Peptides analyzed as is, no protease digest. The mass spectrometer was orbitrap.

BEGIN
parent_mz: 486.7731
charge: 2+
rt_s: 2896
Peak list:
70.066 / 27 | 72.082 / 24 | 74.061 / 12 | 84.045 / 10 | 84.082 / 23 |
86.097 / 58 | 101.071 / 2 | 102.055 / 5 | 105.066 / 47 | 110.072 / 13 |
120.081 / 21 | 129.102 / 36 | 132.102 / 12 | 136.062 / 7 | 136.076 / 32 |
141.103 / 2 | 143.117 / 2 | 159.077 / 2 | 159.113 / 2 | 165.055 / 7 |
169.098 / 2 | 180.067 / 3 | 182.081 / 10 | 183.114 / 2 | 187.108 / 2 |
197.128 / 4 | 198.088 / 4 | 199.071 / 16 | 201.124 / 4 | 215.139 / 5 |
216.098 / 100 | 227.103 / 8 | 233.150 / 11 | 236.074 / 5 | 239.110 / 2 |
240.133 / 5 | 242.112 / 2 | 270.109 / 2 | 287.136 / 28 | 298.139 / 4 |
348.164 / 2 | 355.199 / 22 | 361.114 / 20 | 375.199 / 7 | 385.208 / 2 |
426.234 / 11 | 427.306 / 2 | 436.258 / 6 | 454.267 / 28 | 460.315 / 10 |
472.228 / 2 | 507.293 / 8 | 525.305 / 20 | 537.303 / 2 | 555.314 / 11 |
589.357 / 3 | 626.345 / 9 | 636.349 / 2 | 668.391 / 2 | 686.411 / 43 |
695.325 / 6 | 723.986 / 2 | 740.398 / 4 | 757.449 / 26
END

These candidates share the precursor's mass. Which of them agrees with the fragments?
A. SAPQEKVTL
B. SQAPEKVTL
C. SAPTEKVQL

Candidate B. Tally of matched b and y ions: 6 for A, 9 for B and 2 for C.

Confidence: secure
Peak identities:
70.066 imm. P
72.082 imm. V
74.061 imm. T
84.045 imm. E-H2O
84.082 imm. K-NH3
86.097 imm. L/I
101.071 imm. Q
102.055 imm. E
132.102 y1
141.103 internal-AP-CO
169.098 internal-AP
183.114 internal-VT-H2O
198.088 b2-H2O
199.071 b2-NH3
201.124 internal-VT
215.139 y2-H2O
216.098 b2
227.103 internal-PE
233.150 y2
270.109 b3-NH3
287.136 b3
298.139 internal-APE
355.199 internal-PEK
426.234 internal-APEK
454.267 internal-PEKV
460.315 y4
555.314 internal-PEKVT
589.357 y5
686.411 y6
740.398 b7
757.449 y7